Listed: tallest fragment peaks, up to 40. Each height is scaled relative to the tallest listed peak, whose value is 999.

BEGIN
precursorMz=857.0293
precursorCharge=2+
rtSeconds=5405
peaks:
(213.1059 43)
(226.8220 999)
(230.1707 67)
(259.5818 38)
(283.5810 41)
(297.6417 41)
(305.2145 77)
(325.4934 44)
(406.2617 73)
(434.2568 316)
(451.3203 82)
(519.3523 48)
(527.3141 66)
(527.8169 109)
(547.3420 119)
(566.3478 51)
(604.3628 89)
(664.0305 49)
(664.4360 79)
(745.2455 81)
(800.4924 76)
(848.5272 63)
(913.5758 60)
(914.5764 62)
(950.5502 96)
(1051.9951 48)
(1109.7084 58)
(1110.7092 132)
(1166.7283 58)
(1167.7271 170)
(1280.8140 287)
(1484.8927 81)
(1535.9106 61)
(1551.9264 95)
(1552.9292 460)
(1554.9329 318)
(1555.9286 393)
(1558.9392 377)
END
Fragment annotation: b1 at 434.2568 | b2 at 547.3420 | b3 at 604.3628 | cleaved tag at 305.2145 | b5 at 800.4924 | a1 at 406.2617 | parent-NH3 2+ at 848.5272 | b6 isotope at 914.5764 | b6 at 913.5758 | y11 at 1109.7084 | y12 at 1166.7283 | a2 at 519.3523
Suggested sequence: (+304.21)-ELGPVLTGLIVAAR
Probability correct: 0.90
PTMs: a TMTpro tag on the N-terminus | Formula: C72[13C]7H138N18[15N]2O21 | Precursor mass error: -4.7 ppm | Intensity explained: 20% | Bond coverage: 5 of 13 | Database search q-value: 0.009 | Source protein: ABC-type organic solvent resistance transport system permease protein (Bd3123, Q6MIN1) | Position in protein: 107-120 | Precursor neutral mass: 1712.044 Da

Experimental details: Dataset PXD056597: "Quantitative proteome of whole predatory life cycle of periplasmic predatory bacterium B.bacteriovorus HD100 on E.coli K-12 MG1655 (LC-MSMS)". Sample source (organism): Bdellovibrio bacteriovorus HD100. Recorded for this sample: strain: HD100 and K-12 MG1655; material: cell pellet; genotype: wild type; medium: Ca/HEPES buffer. Protein cleavage by trypsin. Analysis was carried out on Orbitrap Fusion Lumos.